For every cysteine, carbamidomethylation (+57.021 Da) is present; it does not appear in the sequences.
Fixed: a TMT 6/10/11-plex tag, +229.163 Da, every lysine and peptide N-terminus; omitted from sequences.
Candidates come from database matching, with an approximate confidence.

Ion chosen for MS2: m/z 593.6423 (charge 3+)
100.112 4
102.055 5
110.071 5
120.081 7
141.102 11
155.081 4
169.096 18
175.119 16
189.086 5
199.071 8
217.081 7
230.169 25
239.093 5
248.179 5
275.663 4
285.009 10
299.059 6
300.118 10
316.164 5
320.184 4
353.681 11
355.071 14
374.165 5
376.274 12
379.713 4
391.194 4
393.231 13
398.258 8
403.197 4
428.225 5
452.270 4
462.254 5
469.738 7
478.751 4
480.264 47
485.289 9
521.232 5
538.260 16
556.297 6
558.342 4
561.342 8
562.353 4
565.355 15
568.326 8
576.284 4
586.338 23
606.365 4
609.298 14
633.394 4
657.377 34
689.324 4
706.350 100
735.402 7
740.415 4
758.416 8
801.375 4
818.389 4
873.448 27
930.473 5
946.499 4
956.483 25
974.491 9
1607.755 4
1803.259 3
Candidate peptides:
1. PASTATDTVPAFSER (very high)
Formula: C74[13C]4H124N19[15N]O27
Mass error: +0.1 ppm
Intensity explained: 64%
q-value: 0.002
Neutral mass: 1777.905 Da
Annotated peaks:
y1+	175.119
y3+	391.194
y4+	538.260
y5+	609.298
y6+	706.350
y6++	353.681
b2+	398.258
b3+	485.289
b4+	586.338
b5+	657.377
b6+	758.416
b7+	873.448
b8+	974.491
y3-NH3+	374.165
y4-NH3+	521.232
y6-NH3+	689.324
b4-H2O+	568.326
b6-H2O+	740.415
b8-H2O+	956.483
a4+	558.342
a8+	946.499
PA-CO internal	141.102
PA internal	169.096
ST internal	189.086
TD-H2O internal	199.071
TD internal	217.081
PAF internal	316.164
PAFS internal	403.197
imm(E)	102.055
imm(F)	120.081
intact tag	230.169

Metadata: The sample was obtained from Gallus gallus. Sample details: strain: specific-pathogen-free chicken; material: bursa of Fabricius; fraction: 8. The proteins had been digested by trypsin. Spectra from Q Exactive Plus, fragmentation method HCD.